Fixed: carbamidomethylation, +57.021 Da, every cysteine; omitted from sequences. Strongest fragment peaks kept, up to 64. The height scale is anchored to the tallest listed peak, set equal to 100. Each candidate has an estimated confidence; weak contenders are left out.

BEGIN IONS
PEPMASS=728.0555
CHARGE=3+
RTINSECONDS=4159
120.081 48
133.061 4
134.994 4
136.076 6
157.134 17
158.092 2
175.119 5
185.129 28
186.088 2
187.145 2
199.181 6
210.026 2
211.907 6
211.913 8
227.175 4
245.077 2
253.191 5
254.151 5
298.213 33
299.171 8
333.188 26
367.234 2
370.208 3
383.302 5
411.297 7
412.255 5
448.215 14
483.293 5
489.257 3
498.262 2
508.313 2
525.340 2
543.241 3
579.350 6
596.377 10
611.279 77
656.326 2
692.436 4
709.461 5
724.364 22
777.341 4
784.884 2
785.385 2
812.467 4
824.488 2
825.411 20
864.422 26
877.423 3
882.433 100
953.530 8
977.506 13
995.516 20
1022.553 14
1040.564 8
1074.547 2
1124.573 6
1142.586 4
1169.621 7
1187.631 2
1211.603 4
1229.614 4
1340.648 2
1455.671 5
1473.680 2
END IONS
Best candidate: ALLINALDESFLGTLYDGTR
Confidence: 99%
Alternatives: none
Monoisotopic mass: 2181.1317 Da | Precursor error: +5.9 ppm | Matched intensity: 91% | Source protein: Coiled-coil domain-containing protein 82 (CCDC82, Q8N4S0) | Residues: 346-365 | Protein's organism: Homo sapiens | Measured neutral mass: 2181.145 Da | Residues the ladder does not order: A1-L2, G18-T19
Annotated peaks: 120.08 is imm(F); 136.08 is imm(Y); 157.13 is a2; 158.09 is y1-NH3; 175.12 is y1; 185.13 is b2; 186.09 is int NA; 199.18 is int LL-CO; 227.18 is int LL; 245.08 is int DE; 298.21 is b3; 299.17 is int INA; 333.19 is y3; 383.30 is a4; 411.30 is b4; 412.26 is int LINA; 448.22 is y4; 489.26 is y9-H2O++; 498.26 is y9++; 508.31 is b5-NH3; 525.34 is b5; 579.35 is b6-NH3; 596.38 is b6; 611.28 is y5; 692.44 is b7-NH3; 709.46 is b7; 724.36 is y6; 784.88 is y14-H2O++; 785.39 is y14-H2O++ isotope; 824.49 is b8; 825.41 is y7; 864.42 is y8-H2O; 877.42 is y16-H2O++; 882.43 is y8; 953.53 is b9; 977.51 is y9-H2O; 995.52 is y9; 1022.55 is b10-H2O; 1040.56 is b10; 1124.57 is y10-H2O; 1142.59 is y10; 1169.62 is b11-H2O; 1187.63 is b11; 1211.60 is y11-H2O; 1229.61 is y11; 1340.65 is y12-H2O; 1455.67 is y13-H2O; 1473.68 is y13

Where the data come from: The sample comes from Homo sapiens. Recorded for this sample: strain: U2OS; material: cells; method: Q Exactive HF; fraction: F5. The protease used was trypsin. The fragments were produced by HCD.